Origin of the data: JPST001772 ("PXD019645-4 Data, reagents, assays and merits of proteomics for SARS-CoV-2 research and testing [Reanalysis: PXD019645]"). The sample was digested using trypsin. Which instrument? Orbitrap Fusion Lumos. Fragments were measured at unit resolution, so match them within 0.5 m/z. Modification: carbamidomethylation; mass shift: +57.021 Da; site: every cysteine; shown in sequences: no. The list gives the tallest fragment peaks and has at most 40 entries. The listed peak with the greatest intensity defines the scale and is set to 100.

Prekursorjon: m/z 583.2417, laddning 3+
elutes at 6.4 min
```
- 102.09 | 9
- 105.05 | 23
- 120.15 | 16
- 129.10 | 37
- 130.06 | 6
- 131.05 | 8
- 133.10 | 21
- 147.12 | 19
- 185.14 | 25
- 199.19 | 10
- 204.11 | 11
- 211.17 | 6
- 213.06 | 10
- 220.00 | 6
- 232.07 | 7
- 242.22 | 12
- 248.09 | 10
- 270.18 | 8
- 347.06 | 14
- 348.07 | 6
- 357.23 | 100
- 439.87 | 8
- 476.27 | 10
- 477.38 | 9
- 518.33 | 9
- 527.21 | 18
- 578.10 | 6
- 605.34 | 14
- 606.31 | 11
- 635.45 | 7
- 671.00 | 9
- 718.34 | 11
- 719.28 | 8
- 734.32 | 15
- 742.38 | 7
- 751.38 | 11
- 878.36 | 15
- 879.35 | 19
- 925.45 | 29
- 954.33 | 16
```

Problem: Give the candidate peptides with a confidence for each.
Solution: SCCADFECLENSKK
Estimated probability: 0.99
Other contenders: nothing close

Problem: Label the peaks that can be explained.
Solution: {"147.12": "y1", "476.27": "y4", "605.34": "y5", "718.34": "y6", "878.36": "y7", "439.87": "y7 2+", "578.10": "y9 2+", "635.45": "y10 2+", "671.00": "y11 2+", "248.09": "b2", "129.10": "y1-H2O", "220.00": "a2", "120.15": "immonium F"}

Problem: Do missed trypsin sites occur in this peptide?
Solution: Missed cleavage count: 1; located after K13.

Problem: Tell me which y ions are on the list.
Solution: y1, y4, y5, y6, y7, y9, y10 and y11.

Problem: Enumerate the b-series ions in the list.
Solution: b2.